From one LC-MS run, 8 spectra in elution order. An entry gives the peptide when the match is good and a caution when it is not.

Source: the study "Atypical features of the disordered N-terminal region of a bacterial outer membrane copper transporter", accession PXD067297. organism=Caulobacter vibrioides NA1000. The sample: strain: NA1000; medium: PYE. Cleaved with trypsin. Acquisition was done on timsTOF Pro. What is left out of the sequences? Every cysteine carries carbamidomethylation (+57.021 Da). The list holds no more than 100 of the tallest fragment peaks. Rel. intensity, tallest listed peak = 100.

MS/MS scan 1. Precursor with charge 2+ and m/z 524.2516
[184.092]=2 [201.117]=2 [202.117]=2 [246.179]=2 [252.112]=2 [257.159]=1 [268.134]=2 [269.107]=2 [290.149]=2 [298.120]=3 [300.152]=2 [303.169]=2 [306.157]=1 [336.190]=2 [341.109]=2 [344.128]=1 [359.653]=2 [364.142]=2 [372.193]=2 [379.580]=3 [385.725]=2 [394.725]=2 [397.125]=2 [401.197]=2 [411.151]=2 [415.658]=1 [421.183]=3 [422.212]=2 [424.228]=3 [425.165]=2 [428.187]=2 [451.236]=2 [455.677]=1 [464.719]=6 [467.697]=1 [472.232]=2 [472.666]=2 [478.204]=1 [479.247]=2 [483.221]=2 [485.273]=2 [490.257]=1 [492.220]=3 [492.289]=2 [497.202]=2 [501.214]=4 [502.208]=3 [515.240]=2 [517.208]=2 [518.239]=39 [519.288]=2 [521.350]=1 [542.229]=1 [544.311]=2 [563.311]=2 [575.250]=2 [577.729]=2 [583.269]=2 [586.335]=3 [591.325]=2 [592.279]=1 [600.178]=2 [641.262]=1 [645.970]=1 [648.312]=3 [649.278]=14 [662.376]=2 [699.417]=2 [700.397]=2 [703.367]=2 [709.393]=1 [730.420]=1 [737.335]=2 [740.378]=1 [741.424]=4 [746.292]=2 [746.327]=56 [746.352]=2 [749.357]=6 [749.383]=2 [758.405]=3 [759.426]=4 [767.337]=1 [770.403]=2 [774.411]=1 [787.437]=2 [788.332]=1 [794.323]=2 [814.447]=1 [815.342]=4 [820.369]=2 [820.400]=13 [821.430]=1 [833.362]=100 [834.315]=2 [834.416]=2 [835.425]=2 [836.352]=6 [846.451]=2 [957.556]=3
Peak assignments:
- 290.149: y(2)
- 421.183: y(3)
- 518.239: y(4)
- 649.278: y(5)
- 746.327: y(6)
- 833.362: y(7)
- 501.214: y(4)-NH3
- 815.342: y(7)-H2O
- 464.719: y(8)-H2O++
- 515.240: p-H2O++
- 344.128: internal-PMD
What it could be:
- TISPMPMDR (prob. 99%)
Elemental formula: C43H74N12O14S2 | Calculated mass: 1046.4889 Da | Precursor error: -0.2 ppm | Explained intensity: 55% | Protein: Multicopper oxidase PcoA (CCNA_01015, A0A0H3C598) | Species: Caulobacter vibrioides | Termini: one end was not made by the enzyme

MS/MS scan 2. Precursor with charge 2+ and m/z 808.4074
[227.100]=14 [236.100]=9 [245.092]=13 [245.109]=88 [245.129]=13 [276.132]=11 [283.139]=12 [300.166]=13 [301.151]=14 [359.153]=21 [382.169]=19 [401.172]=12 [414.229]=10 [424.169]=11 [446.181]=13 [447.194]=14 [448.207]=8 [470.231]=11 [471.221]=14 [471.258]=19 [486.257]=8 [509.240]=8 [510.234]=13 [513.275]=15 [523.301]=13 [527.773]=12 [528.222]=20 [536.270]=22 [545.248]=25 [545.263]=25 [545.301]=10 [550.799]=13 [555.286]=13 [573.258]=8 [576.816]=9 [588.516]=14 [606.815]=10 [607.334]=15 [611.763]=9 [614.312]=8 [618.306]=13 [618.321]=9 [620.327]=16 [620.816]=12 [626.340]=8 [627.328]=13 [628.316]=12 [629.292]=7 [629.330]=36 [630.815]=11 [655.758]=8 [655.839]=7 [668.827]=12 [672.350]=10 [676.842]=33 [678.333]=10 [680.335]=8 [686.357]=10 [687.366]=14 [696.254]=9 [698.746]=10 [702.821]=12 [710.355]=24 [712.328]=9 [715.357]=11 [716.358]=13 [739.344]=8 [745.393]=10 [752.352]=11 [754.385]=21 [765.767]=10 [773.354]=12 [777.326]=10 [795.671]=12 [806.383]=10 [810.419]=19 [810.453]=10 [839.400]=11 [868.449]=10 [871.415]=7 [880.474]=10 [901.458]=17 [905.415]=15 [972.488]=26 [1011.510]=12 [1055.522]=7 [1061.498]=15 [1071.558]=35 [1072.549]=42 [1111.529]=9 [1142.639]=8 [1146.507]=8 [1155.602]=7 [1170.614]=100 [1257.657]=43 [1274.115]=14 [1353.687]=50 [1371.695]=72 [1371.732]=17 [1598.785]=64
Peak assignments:
- 245.109: y(2)
- 359.153: y(3)
- 446.181: y(4)
- 545.263: y(5)
- 715.357: y(7)
- 555.286: b(5)
- 754.385: b(7)
- 901.458: b(8)
- 972.488: b(9)
- 1071.558: b(10)
- 1170.614: b(11)
- 1257.657: b(12)
- 629.330: b(12)++
- 1371.695: b(13)
- 686.357: b(13)++
- 227.100: y(2)-H2O
- 528.222: y(5)-NH3
- 527.773: b(10)-NH3++
- 576.816: b(11)-H2O++
- 620.327: b(12)-H2O++
- 620.816: b(12)-NH3++
- 1353.687: b(13)-H2O
- 283.139: internal-PNA
- 301.151: internal-VSN
What it could be:
- KTNPNAQFAVVSNPE (prob. 99%)
Elemental formula: C70H110N20O24 | Calculated mass: 1614.8002 Da | Precursor error: +0.0 ppm | Explained intensity: 41% | Protein: UDP-glucose 6-dehydrogenase (CCNA_02464, A0A0H3C951) | Species: Caulobacter vibrioides | Termini: one end was not made by the enzyme

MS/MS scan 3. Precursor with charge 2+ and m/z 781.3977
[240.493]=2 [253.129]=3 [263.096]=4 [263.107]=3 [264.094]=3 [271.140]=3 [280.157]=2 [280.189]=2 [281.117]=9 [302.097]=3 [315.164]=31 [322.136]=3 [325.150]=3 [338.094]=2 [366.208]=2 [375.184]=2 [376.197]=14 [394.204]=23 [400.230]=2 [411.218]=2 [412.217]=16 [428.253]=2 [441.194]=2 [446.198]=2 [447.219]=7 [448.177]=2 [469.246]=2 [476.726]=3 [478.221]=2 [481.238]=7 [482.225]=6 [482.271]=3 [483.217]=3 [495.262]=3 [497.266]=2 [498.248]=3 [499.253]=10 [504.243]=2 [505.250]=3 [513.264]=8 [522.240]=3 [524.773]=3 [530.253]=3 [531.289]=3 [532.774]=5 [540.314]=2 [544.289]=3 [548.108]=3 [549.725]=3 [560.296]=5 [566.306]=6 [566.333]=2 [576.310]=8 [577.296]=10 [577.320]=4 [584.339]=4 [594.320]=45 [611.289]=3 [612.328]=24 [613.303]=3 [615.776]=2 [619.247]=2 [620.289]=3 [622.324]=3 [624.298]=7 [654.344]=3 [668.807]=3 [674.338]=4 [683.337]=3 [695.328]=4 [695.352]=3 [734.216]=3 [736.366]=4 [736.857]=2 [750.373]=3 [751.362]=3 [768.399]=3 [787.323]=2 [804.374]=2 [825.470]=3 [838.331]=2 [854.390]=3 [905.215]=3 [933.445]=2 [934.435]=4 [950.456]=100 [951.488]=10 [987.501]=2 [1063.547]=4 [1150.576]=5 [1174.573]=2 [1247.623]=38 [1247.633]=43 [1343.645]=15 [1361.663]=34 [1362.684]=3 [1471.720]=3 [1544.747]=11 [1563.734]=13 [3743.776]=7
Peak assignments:
- 447.219: y(4)
- 695.328: y(6)
- 950.456: y(9)
- 1063.547: y(10)
- 1150.576: y(11)
- 1247.623: y(12)
- 1361.663: y(13)
- 315.164: b(3)
- 412.217: b(4)
- 499.253: b(5)
- 612.328: b(6)
- 933.445: y(9)-NH3
- 1343.645: y(13)-H2O
- 394.204: b(4)-H2O
- 481.238: b(5)-H2O
- 482.225: b(5)-NH3
- 594.320: b(6)-H2O
- 951.488: b(10)-NH3
- 584.339: a(6)
- 504.243: internal-PASTF
What it could be:
- TVNPSIPASTFNADK (prob. 99%)
Elemental formula: C68H108N18O24 | Calculated mass: 1560.7784 Da | Precursor error: +1.6 ppm | Explained intensity: 54% | Protein: TonB dependent receptor (CCNA_03615, A0A0H3CDK2) | Species: Caulobacter vibrioides | Termini: one end was not made by the enzyme

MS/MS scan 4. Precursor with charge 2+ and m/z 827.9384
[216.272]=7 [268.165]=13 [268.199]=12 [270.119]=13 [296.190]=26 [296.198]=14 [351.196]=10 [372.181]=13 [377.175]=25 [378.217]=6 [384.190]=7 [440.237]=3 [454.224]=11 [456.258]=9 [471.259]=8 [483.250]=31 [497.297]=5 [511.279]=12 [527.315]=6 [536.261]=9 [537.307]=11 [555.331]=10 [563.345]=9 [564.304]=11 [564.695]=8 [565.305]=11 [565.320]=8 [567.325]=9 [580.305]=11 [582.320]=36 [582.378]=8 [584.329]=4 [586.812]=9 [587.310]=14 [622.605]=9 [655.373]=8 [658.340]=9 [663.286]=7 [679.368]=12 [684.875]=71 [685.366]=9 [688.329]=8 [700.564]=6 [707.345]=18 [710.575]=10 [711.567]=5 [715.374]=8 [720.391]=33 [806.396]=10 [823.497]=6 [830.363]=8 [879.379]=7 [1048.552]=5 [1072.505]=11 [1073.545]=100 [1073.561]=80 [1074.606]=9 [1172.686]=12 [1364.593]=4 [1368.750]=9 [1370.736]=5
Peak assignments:
- 377.175: y(3)
- 707.345: y(7)
- 806.396: y(8)
- 1073.561: y(11)
- 586.812: y(12)++
- 1368.750: y(14)
- 684.875: y(14)++
- 720.391: y(15)++
- 384.190: b(4)
- 483.250: b(5)
- 582.320: b(6)
- 679.368: b(7)
- 564.304: b(6)-H2O
- 565.305: b(6)-NH3
- 268.165: internal-APV
What it could be:
- SQAPVVPGLVTAGTDSR (prob. 99%)
Elemental formula: C70H119N21O25 | Calculated mass: 1653.8686 Da | Precursor error: -3.8 ppm | Explained intensity: 43% | Protein: Carboxypeptidase S (CCNA_00773, A0A0H3C6J6) | Species: Caulobacter vibrioides | Termini: one end was not made by the enzyme

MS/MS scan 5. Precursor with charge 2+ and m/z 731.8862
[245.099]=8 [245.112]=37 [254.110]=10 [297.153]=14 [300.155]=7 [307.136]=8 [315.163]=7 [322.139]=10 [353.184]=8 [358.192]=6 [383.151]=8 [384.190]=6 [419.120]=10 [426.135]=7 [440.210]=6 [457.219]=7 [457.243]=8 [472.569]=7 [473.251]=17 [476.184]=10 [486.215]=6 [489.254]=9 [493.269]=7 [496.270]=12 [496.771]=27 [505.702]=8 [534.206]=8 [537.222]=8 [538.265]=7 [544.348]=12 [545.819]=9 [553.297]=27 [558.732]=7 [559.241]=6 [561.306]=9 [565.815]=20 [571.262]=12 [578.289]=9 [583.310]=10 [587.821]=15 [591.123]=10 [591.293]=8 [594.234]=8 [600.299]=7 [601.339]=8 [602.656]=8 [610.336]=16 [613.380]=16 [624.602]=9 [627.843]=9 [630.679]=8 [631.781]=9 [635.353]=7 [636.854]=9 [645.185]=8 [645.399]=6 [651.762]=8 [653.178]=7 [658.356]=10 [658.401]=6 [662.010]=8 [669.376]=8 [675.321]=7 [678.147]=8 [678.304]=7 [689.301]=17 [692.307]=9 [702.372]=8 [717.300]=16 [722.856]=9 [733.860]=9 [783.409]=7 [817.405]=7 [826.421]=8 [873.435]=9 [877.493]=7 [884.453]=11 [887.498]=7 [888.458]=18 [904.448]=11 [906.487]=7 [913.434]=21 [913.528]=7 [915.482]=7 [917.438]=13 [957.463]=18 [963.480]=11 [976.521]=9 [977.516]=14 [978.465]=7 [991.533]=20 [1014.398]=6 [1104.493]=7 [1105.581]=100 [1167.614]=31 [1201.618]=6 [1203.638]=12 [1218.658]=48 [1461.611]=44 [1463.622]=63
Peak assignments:
- 245.112: y(2)
- 358.192: y(3)
- 600.299: y(5)
- 613.380: b(5)
- 991.533: b(8)
- 496.270: b(8)++
- 1105.581: b(9)
- 553.297: b(9)++
- 1218.658: b(10)
- 658.356: b(11)++
- 1201.618: b(10)-NH3
What it could be:
- FLRPVSYQNLPE (prob. 99%)
Elemental formula: C68H103N17O19 | Calculated mass: 1461.7616 Da | Precursor error: -2.6 ppm | Explained intensity: 23% | Protein: 2,5-dioxovalerate dehydrogenase (CCNA_02881, A0A0H3CBS0) | Species: Caulobacter vibrioides | Termini: one end was not made by the enzyme

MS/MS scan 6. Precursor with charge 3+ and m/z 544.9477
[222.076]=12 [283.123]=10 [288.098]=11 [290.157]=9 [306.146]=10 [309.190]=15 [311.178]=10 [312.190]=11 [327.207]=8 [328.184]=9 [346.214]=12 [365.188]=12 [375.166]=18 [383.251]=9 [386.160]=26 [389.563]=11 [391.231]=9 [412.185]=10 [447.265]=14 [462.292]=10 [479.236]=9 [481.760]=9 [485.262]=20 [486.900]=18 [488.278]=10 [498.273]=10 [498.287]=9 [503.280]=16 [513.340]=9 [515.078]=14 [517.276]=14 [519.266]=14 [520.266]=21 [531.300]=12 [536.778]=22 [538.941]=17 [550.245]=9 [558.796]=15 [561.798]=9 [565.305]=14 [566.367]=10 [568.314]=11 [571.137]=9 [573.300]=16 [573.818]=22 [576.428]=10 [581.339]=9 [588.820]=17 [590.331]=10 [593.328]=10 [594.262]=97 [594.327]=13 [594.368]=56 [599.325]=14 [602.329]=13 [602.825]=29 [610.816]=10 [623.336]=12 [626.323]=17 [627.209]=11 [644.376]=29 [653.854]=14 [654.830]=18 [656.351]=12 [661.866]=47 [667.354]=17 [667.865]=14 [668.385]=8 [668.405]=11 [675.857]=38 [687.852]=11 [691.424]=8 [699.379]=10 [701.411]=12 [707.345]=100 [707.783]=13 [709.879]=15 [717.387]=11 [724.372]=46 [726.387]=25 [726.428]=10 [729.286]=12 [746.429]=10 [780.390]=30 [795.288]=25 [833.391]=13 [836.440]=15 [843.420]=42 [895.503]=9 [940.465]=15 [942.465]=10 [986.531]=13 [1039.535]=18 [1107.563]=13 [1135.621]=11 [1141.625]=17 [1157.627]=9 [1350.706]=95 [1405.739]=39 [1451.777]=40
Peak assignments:
- 365.188: b(4)
- 479.236: b(5)
- 594.262: b(6)
- 707.345: b(7)
- 517.276: b(10)++
- 573.818: b(11)++
- 602.329: b(12)++
- 1350.706: b(13)
- 675.857: b(13)++
- 1451.777: b(14)
- 726.387: b(14)++
- 412.185: y(3)-H2O
- 780.390: y(7)-H2O
- 626.323: y(11)-NH3++
- 654.830: y(12)-NH3++
- 290.157: b(3)-H2O
- 565.305: b(11)-NH3++
- 593.328: b(12)-H2O++
- 667.354: b(13)-NH3++
- 717.387: b(14)-H2O++
- 538.941: p-H2O+++
- 306.146: internal-GFT
- 312.190: internal-PTL
What it could be:
- AHVGNDIKPTLGFTY (prob. 99%)
Elemental formula: C75H113N19O22 | Calculated mass: 1631.8308 Da | Precursor error: -5.8 ppm | Explained intensity: 35% | Protein: OmpW family outer membrane cation channel (ompW, A0A0H3C811) | Species: Caulobacter vibrioides | Termini: one end was not made by the enzyme

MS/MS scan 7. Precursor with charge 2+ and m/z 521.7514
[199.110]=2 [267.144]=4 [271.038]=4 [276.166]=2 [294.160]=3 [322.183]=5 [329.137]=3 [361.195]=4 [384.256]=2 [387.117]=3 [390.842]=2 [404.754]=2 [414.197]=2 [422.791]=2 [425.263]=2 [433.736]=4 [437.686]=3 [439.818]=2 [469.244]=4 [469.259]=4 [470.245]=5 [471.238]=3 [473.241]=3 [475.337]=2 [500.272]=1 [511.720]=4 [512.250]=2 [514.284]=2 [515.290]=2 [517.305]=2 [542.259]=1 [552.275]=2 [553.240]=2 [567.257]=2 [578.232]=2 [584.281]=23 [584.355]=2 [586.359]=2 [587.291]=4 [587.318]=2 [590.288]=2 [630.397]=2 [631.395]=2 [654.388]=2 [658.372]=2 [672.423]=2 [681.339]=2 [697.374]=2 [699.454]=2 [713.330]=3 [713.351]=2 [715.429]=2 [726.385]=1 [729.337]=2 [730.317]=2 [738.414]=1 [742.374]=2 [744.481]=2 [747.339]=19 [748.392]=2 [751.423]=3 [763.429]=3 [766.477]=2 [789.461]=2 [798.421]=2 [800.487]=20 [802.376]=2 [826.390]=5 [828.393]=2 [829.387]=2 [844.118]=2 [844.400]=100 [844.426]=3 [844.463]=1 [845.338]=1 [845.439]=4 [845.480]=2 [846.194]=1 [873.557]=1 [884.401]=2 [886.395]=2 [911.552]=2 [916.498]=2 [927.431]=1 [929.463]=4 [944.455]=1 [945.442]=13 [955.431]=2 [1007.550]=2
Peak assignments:
- 322.183: y(2)
- 469.259: y(3)
- 584.281: y(4)
- 747.339: y(5)
- 844.400: y(6)
- 945.442: y(7)
- 199.110: b(2)
- 567.257: y(4)-NH3
- 729.337: y(5)-H2O
- 730.317: y(5)-NH3
- 826.390: y(6)-H2O
- 414.197: y(6)-NH3++
- 927.431: y(7)-H2O
What it could be:
- PTPYDFFR (prob. 99%)
Elemental formula: C51H67N11O13 | Calculated mass: 1041.4920 Da | Precursor error: -3.6 ppm | Explained intensity: 49% | Protein: Membrane alanine aminopeptidase (CCNA_01202, A0A0H3C5Y0) | Species: Caulobacter vibrioides

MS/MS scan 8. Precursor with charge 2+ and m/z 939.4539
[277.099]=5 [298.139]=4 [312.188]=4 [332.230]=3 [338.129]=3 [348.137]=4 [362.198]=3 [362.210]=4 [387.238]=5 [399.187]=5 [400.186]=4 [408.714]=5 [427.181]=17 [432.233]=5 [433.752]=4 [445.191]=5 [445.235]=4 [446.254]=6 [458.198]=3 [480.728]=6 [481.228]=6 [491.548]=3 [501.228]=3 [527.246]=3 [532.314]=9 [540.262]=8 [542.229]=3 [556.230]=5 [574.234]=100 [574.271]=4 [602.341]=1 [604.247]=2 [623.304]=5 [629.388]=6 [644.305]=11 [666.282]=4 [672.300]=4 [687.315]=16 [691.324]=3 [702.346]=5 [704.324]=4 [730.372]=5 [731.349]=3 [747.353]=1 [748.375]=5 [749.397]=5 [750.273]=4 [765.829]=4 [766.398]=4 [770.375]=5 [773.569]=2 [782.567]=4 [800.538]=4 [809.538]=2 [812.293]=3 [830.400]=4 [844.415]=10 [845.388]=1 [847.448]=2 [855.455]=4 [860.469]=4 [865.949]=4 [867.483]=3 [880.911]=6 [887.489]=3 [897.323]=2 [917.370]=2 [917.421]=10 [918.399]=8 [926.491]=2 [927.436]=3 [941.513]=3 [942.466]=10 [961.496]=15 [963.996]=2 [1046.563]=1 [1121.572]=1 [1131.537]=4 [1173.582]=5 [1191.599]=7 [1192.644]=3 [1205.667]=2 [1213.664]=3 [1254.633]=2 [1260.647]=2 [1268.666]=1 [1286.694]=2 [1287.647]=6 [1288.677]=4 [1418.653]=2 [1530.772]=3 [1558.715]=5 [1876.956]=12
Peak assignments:
- 277.099: y(2)
- 348.137: y(3)
- 574.234: y(5)
- 687.315: y(6)
- 917.421: y(8)
- 362.210: b(3)
- 532.314: b(5)
- 748.375: b(7)
- 961.496: b(9)
- 1191.599: b(11)
- 1530.772: b(14)
- 556.230: y(5)-H2O
- 730.372: b(7)-H2O
- 844.415: b(8)-H2O
- 845.388: b(8)-NH3
- 1173.582: b(11)-H2O
- 1287.647: b(12)-NH3
- 298.139: internal-PEA
- 427.181: internal-PEAE
What it could be:
- TIFVADTNVTELPEAEE (prob. 50%)
- TLFVADTNVTELPEAEE (prob. 50%)